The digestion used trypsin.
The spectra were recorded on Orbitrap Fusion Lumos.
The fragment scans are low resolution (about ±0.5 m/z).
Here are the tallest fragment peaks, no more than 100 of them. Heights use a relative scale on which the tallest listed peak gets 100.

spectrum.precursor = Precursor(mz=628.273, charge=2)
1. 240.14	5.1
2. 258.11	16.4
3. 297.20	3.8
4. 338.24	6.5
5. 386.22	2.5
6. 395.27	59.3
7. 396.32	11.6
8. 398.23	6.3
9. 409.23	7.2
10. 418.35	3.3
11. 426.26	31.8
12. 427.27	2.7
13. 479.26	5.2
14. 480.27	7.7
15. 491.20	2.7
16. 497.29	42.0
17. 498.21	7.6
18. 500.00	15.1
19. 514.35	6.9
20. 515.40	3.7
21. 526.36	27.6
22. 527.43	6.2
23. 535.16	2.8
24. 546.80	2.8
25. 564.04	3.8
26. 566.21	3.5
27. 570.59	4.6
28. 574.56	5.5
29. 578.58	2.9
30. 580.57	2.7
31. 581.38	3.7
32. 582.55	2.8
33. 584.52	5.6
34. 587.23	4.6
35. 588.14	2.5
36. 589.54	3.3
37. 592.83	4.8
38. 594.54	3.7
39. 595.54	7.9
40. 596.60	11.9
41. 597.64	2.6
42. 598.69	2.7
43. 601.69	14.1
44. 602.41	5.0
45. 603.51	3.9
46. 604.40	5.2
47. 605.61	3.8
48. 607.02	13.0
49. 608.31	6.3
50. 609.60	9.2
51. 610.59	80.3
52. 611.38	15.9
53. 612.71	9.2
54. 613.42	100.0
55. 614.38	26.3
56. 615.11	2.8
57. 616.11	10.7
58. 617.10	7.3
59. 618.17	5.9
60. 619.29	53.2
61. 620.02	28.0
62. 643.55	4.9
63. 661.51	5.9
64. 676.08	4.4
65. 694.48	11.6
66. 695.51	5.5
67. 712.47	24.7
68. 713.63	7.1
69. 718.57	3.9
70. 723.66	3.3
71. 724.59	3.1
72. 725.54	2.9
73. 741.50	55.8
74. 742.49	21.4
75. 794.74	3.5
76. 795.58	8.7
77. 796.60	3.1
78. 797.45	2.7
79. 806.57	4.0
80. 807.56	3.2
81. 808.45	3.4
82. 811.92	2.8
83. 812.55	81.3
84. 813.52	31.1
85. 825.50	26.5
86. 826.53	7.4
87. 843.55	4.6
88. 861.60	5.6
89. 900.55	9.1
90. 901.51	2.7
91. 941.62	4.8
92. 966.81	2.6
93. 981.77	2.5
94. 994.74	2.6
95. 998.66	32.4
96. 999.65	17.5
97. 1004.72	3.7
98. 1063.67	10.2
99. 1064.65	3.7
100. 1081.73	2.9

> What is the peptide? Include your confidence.
* EQGEAQSMGYR (0.99)

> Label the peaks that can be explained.
y2 (338.24), y3 (395.27), y4 (526.36), y5 (613.42), y6 (741.50), y7 (812.55), y8 (941.62), y9 (998.66), y9++ (500.00), b2 (258.11), b8 (861.60), b2-H2O (240.14), b3-H2O (297.20), b4-H2O (426.26), b5-H2O (497.29), b7-H2O (712.47), b8-H2O (843.55), b9-H2O (900.55), precursor-H2O++ (619.29), y3 M+1 (396.32), y4 M+1 (527.43), y5 M+1 (614.38), b7-H2O M+1 (713.63), y6 M+1 (742.49), y7 M+1 (813.52), y9 M+1 (999.65)

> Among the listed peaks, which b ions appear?
b2 and b8.